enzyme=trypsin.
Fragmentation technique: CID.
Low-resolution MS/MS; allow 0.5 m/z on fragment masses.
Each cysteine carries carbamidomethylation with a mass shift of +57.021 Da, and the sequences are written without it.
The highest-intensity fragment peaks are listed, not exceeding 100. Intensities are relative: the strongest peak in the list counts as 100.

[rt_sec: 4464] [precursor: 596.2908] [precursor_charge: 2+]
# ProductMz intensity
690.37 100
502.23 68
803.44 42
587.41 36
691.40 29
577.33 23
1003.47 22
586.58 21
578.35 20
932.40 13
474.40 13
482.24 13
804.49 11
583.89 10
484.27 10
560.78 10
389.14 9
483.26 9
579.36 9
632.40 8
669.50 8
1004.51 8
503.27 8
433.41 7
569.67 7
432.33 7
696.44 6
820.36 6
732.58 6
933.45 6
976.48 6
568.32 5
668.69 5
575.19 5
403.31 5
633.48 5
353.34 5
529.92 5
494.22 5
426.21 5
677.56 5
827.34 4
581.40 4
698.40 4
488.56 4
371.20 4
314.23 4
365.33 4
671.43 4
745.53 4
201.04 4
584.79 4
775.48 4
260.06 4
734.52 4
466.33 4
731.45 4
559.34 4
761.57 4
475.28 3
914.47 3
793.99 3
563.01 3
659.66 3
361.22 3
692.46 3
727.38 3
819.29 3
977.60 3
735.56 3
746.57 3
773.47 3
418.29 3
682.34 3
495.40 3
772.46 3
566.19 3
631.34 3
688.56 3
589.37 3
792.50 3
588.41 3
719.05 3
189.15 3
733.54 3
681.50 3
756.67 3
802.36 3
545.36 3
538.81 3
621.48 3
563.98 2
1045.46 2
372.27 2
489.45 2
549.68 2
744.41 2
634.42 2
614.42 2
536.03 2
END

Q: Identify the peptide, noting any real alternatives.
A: GMAELPVESMK (very strong, 99%)

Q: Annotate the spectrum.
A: 189.15 (b2); 260.06 (b3); 361.22 (a4); 365.33 (y3); 371.20 (b4-H2O); 389.14 (b4); 484.27 (b5-H2O); 494.22 (y4); 502.23 (b5); 503.27 (b5 isotope); 587.41 (precursor-H2O 2+); 690.37 (y6); 691.40 (y6 isotope); 698.40 (b7); 803.44 (y7); 804.49 (y7 isotope); 827.34 (b8); 932.40 (y8); 933.45 (y8 isotope); 1003.47 (y9); 1004.51 (y9 isotope); 1045.46 (b10)